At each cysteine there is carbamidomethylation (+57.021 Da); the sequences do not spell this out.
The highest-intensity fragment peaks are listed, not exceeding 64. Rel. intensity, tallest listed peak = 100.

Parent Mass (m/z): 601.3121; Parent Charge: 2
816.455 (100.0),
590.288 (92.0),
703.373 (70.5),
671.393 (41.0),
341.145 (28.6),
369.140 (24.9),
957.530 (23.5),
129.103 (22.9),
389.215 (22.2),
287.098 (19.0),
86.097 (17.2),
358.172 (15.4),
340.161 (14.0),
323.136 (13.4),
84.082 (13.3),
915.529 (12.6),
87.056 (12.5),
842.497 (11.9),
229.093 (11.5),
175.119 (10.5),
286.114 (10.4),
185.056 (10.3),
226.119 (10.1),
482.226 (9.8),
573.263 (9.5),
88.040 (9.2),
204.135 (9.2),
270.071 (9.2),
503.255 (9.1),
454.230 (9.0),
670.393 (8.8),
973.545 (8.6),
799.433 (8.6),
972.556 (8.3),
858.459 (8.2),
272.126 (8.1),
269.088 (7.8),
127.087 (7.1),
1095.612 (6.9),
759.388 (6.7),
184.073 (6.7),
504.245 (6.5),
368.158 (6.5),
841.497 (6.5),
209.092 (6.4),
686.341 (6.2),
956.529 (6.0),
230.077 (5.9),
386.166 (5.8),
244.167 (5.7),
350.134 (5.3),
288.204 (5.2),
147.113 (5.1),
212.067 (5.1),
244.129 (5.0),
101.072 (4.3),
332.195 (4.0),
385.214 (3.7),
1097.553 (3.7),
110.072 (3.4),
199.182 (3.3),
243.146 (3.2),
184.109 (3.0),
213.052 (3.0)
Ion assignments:
84.082  imm. K-NH3
86.097  imm. L/I
87.056  a1
101.072  imm. Q
129.103  y1-H2O
147.113  y1
204.135  y2
212.067  b2-H2O
213.052  b2-NH3
230.077  b2
269.088  b3-H2O
270.071  b3-NH3
272.126  int. N(+0.98)GV
287.098  b3
332.195  y3
358.172  a4
368.158  b4-H2O
369.140  b4-NH3
386.166  b4
389.215  y4
482.226  b5-NH3
503.255  y5
573.263  y6-NH3
590.288  y6
686.341  y7-NH3
703.373  y7
799.433  y8-NH3
816.455  y8
915.529  y9
972.556  y10
Peptide matches: {"NN(+0.98)GVLISNGQGK": "98%"}
PTMs: deamidation on N2 | Formula: C49H84N16O19 | Calculated mass: 1200.6099 Da | Bonds covered: 10 of 11 | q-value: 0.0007 | Residues the ladder does not order: N1-N2

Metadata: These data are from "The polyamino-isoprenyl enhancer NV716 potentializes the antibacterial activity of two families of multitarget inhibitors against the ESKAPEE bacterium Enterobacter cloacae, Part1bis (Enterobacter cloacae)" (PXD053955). The sample was prepared from Enterobacter cloacae. Sample details: strain: ATCC 23355; material: cell lysate; extract: streptavidin enrichment of click-labelled proteins. The sample was digested using trypsin. Instrument for these spectra: Q Exactive Plus. Processing: isotope clusters collapsed and converted to charge 1; other peaks left as measured.